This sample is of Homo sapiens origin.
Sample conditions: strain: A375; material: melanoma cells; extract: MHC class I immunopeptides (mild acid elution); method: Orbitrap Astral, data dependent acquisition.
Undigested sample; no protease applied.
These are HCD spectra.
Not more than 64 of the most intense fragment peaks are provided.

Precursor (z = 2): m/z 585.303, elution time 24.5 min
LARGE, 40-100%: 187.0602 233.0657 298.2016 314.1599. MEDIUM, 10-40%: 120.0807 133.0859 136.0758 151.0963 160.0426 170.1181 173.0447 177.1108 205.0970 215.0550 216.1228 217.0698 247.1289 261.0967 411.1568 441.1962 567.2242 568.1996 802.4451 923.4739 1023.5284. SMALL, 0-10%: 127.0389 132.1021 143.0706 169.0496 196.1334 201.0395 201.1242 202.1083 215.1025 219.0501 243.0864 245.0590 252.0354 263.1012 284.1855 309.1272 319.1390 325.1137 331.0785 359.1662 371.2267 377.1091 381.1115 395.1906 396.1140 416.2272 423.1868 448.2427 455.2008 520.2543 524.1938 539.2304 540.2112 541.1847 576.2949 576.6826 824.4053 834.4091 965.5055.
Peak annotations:
m/z 120.08: imm. F
m/z 132.10: y1
m/z 136.08: imm. Y
m/z 205.10: b2
m/z 247.13: y2
m/z 576.29: parent-H2O++
m/z 802.45: y7
m/z 824.41: b7
m/z 923.47: b8
m/z 965.51: y8
Hits: {"FGYSNRVVDL": "almost certain"}
Modified residues: none
Molecular formula: C53H80N14O16
Calculated mass: 1168.5877 Da
Protein: Glyceraldehyde-3-phosphate dehydrogenase (GAPDH, P04406)
Position in protein: 318-327
Neutral mass: 1168.591 Da
Residues the ladder does not order: F1-G2, S4-V7